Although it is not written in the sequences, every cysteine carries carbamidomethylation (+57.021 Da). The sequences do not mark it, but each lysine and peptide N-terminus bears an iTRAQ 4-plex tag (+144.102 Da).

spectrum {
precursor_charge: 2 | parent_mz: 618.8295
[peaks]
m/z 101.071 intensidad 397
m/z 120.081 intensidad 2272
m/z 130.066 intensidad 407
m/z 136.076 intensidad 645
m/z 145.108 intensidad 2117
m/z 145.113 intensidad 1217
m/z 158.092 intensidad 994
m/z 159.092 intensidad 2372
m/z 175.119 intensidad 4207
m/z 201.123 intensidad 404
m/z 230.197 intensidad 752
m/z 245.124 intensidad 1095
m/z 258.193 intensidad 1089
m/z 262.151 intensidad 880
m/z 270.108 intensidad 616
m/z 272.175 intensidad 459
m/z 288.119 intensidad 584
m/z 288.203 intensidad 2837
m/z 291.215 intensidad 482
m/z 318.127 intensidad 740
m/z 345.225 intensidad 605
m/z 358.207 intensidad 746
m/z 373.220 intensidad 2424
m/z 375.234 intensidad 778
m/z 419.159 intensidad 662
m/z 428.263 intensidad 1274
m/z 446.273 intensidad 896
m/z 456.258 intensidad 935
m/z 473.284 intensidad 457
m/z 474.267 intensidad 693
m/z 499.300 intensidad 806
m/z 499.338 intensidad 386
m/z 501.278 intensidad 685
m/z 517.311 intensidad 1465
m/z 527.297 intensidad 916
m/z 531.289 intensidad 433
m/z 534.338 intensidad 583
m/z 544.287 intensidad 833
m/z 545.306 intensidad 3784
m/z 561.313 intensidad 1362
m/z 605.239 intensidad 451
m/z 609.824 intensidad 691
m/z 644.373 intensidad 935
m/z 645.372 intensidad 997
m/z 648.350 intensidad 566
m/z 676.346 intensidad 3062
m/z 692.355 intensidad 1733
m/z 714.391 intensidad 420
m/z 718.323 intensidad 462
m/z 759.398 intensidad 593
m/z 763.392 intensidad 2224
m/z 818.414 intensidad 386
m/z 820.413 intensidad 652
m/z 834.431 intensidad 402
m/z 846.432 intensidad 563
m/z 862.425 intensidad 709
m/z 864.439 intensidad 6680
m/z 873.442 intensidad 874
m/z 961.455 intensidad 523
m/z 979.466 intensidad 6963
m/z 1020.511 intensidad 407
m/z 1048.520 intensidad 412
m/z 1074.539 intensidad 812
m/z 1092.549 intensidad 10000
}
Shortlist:
#1 LDTAMWLSR: firm, 99%
Modified residues: only the fixed ones
Precursor error: -0.8 ppm
Share of listed intensity explained: 65%
Backbone bonds with an ion: 8 of 8
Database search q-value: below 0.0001
Protein: Transmembrane protein 33 (Tmem33, Q9CR67)
Neutral mass: 1235.644 Da
Ion assignments: whole tag (145.108), y1-NH3 (158.092), immonium W (159.092), y1 (175.119), int. LS (201.123), a1 (230.197), y2-NH3 (245.124), b1 (258.193), y2 (262.151), int. DTA-H2O (270.108), int. DTA (288.119), int. MW (318.127), a2 (345.225), y3-NH3 (358.207), b2 (373.220), y3 (375.234), int. DTAM (419.159), a3 (446.273), b3-H2O (456.258), b3 (474.267), a4 (517.311), b4-H2O (527.297), y4-NH3 (544.287), b4 (545.306), y4 (561.313), prec-H2O^2 (609.824), a5 (648.350), b5 (676.346), y5 (692.355), y6 (763.392), a6 (834.431), y7-H2O (846.432), b6 (862.425), y7 (864.439), y8-H2O (961.455), y8 (979.466)

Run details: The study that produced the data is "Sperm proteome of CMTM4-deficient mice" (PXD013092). Source organism: Mus musculus. Cleavage enzyme: trypsin. Spectra from Q Exactive.